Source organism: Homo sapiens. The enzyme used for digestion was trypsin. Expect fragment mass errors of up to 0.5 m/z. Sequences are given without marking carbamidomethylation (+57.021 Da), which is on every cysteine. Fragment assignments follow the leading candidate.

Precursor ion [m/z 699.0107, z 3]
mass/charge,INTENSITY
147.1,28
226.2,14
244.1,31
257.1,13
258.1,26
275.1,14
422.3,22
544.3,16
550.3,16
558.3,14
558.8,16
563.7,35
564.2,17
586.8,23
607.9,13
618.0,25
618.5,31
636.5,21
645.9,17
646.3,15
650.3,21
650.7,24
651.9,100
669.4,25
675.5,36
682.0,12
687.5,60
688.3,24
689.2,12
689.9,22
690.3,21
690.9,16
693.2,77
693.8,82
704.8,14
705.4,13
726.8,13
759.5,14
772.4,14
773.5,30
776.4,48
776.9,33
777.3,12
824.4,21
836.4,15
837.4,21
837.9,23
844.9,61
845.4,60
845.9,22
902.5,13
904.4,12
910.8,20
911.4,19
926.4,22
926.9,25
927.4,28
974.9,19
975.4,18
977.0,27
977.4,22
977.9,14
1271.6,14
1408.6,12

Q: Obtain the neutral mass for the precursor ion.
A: (m/z − 1.00728) × 3 = 2094.010 Da.

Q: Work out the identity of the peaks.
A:
mz,ion
147.1,y1
275.1,y2
422.3,y3
550.3,y4
687.5,y5
824.4,y6
726.8,y12(2+)
776.4,y13(2+)
844.9,y14(2+)
563.7,y14(3+)
926.9,y15(2+)
977.0,y16(2+)
651.9,y16(3+)
675.5,y17(3+)
244.1,b3
544.3,b5
586.8,b11(2+)
1271.6,b12
636.5,b12(2+)
1408.6,b13
704.8,b13(2+)
773.5,b14(2+)
837.4,b15(2+)
558.8,b15(3+)
910.8,b16(2+)
607.9,b16(3+)
974.9,b17(2+)
257.1,y2-H2O
258.1,y2-NH3
226.2,b3-H2O
669.4,y11(2+) or y5-H2O
693.2,p-H2O(3+)
688.3,y5+i

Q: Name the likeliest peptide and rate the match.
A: AATYHVDRSGNVHHQFQK
How sure: 0.99

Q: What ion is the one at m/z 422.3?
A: What appears at m/z 422.3 is y3, namely the last 3 residues (FQK), charge 1+.

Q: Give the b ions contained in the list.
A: b3, b5, b11, b12, b13, b14, b15, b16 and b17.

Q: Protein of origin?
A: Serpin B3 (SERPINB3, P29508), residues 70 to 87 (not unique: other genes encoding it, 1).

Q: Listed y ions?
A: y1, y2, y3, y4, y5, y6, y12, y13, y14, y15, y16 and y17.